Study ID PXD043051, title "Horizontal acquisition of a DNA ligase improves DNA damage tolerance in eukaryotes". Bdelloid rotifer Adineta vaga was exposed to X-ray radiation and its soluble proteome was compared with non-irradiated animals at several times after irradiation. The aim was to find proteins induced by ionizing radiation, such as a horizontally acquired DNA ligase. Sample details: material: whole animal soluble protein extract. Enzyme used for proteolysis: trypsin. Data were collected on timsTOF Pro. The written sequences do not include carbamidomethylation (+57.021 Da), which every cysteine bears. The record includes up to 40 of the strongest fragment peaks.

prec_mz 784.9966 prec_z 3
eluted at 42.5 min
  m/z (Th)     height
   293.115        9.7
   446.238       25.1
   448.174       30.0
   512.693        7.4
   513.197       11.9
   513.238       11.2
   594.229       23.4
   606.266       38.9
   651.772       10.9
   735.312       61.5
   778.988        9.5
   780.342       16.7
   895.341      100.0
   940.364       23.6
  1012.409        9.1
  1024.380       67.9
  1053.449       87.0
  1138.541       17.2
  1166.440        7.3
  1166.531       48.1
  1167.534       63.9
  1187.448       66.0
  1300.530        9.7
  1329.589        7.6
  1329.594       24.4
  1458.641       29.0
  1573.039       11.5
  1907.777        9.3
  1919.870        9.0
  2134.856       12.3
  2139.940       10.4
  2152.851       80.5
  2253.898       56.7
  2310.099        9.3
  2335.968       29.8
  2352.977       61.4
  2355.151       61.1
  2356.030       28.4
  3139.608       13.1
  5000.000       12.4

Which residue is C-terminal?
R (arginine).

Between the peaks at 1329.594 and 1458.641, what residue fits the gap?
Taking the difference yields 129.047, in agreement with glutamate (E), residue mass 129.043.

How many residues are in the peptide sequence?
19 amino acid residues.

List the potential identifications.
VTEQDDHDILYECECDGVR
Reliability: very high

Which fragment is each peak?
- 293.115: int. YE
- 446.238: y4
- 448.174: y7^2
- 512.693: y8^2
- 594.229: y9^2
- 606.266: y5
- 735.312: y6
- 778.988: precursor-H2O^3
- 895.341: y7
- 940.364: b8
- 1012.409: y16^2
- 1024.380: y8
- 1053.449: b9
- 1138.541: a10
- 1166.531: b10
- 1167.534: b10 iso1
- 1187.448: y9
- 1300.530: y10
- 1329.594: b11
- 1458.641: b12
- 2134.856: y17-H2O
- 2152.851: y17
- 2253.898: y18
- 2352.977: precursor